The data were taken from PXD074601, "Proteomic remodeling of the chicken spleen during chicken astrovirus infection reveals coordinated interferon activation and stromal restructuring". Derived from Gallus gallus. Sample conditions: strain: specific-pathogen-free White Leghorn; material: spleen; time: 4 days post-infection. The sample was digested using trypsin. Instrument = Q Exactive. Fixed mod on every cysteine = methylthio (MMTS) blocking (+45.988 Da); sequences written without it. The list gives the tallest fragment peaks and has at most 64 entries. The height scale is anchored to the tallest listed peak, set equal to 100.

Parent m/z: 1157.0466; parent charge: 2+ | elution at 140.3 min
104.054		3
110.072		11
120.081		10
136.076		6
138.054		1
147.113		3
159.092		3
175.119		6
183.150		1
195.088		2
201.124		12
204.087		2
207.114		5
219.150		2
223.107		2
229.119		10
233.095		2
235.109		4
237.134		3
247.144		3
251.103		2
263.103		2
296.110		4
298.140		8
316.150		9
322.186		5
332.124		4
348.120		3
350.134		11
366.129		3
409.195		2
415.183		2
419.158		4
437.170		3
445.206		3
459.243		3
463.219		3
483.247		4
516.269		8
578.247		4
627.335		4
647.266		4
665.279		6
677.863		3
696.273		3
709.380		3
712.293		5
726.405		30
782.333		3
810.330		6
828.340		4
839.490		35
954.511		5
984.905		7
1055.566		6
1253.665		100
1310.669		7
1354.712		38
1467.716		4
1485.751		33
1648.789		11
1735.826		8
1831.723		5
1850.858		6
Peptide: DLSFDSYMTPTTDLPLGHFR
Confidence in the match: 99%
Elemental formula: C104H153N25O33S
Theoretical neutral mass: 2312.0783 Da
Bonds covered: 16 of 19
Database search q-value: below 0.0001
Observed mass: 2312.079 Da
Residues whose order the peaks leave open: D1-L2, P10-T11, P15-L16
Identified fragments:
104.054		3 <imm. M>
110.072		11 <imm. H>
120.081		10 <imm. F>
136.076		6 <imm. Y>
138.054		1 <?>
147.113		3 <?>
159.092		3 <?>
175.119		6 <y1>
183.150		1 <?>
195.088		2 <int(GH)>
201.124		12 <a2>
204.087		2 <?>
207.114		5 <int(SF-CO)>
219.150		2 <?>
223.107		2 <int(SY-CO)>
229.119		10 <b2>
233.095		2 <int(MT)>
235.109		4 <int(SF)>
237.134		3 <?>
247.144		3 <?>
251.103		2 <int(SY)>
263.103		2 <int(FD)>
296.110		4 <?>
298.140		8 <b3-H2O>
316.150		9 <b3>
322.186		5 <y2>
332.124		4 <int(SFD-H2O)>
348.120		3 <int(DSY-H2O)>
350.134		11 <int(SFD)>
366.129		3 <int(DSY)>
409.195		2 <?>
415.183		2 <int(PTTD)>
419.158		4 <?>
437.170		3 <int(SFDS)>
445.206		3 <b4-H2O>
459.243		3 <y3>
463.219		3 <b4>
483.247		4 <?>
516.269		8 <y4>
578.247		4 <b5>
627.335		4 <y11++>
647.266		4 <b6-H2O>
665.279		6 <b6>
677.863		3 <y12++>
696.273		3 <?>
709.380		3 <y6-NH3>
712.293		5 <?>
726.405		30 <y6>
782.333		3 <?>
810.330		6 <b7-H2O>
828.340		4 <b7>
839.490		35 <y7>
954.511		5 <y8>
984.905		7 <?>
1055.566		6 <y9>
1253.665		100 <y11>
1310.669		7 <?>
1354.712		38 <y12>
1467.716		4 <?>
1485.751		33 <y13>
1648.789		11 <?>
1735.826		8 <y15>
1831.723		5 <?>
1850.858		6 <y16>